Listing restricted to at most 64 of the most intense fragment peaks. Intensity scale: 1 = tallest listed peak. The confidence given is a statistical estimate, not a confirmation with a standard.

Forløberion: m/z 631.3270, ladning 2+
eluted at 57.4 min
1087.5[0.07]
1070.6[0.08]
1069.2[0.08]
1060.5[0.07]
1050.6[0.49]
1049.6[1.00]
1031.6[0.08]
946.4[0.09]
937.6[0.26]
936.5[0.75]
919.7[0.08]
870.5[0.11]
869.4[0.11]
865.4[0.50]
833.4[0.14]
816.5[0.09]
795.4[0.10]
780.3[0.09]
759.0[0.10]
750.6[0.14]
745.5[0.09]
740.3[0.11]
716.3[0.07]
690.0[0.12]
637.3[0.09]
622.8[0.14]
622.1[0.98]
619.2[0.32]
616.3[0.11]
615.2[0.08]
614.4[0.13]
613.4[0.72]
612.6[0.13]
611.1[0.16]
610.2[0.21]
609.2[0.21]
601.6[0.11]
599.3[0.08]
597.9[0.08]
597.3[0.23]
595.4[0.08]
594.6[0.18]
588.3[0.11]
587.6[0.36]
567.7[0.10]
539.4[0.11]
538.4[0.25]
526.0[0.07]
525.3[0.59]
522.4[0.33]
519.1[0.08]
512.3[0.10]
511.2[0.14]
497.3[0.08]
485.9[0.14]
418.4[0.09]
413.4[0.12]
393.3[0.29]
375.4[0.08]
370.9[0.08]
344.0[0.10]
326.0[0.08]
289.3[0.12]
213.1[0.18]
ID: VIIADLDESMR (confidence 99%)
Modified residues: none; Mass error: +0.8 ppm; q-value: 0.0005; Order not shown by the fragments: V1-I2, S9-M10
Fragment ions:
1087.5[0.07] [b10+]
1070.6[0.08] [b10-NH3+]
1069.2[0.08] [none]
1060.5[0.07] [none]
1050.6[0.49] [y9+ 13C]
1049.6[1.00] [y9+]
1031.6[0.08] [y9-H2O+]
946.4[0.09] [none]
937.6[0.26] [y8+ 13C]
936.5[0.75] [y8+]
919.7[0.08] [none]
870.5[0.11] [none]
869.4[0.11] [b8+]
865.4[0.50] [y7+]
833.4[0.14] [none]
816.5[0.09] [none]
795.4[0.10] [none]
780.3[0.09] [none]
759.0[0.10] [none]
750.6[0.14] [y6+]
745.5[0.09] [none]
740.3[0.11] [none]
716.3[0.07] [none]
690.0[0.12] [none]
637.3[0.09] [y5+]
622.8[0.14] [none]
622.1[0.98] [p-H2O++]
619.2[0.32] [none]
616.3[0.11] [none]
615.2[0.08] [none]
614.4[0.13] [none]
613.4[0.72] [none]
612.6[0.13] [none]
611.1[0.16] [none]
610.2[0.21] [none]
609.2[0.21] [none]
601.6[0.11] [none]
599.3[0.08] [none]
597.9[0.08] [none]
597.3[0.23] [none]
595.4[0.08] [none]
594.6[0.18] [none]
588.3[0.11] [none]
587.6[0.36] [none]
567.7[0.10] [none]
539.4[0.11] [none]
538.4[0.25] [none]
526.0[0.07] [none]
525.3[0.59] [y9++]
522.4[0.33] [y4+]
519.1[0.08] [none]
512.3[0.10] [none]
511.2[0.14] [none]
497.3[0.08] [none]
485.9[0.14] [none]
418.4[0.09] [none]
413.4[0.12] [none]
393.3[0.29] [y3+]
375.4[0.08] [none]
370.9[0.08] [none]
344.0[0.10] [none]
326.0[0.08] [none]
289.3[0.12] [y2-NH3+]
213.1[0.18] [b2+]

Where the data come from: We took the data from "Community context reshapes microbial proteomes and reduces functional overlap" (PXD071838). enzyme=trypsin. Fragment ions were generated by CID. Fragments were measured at unit resolution, so match them within 0.5 m/z.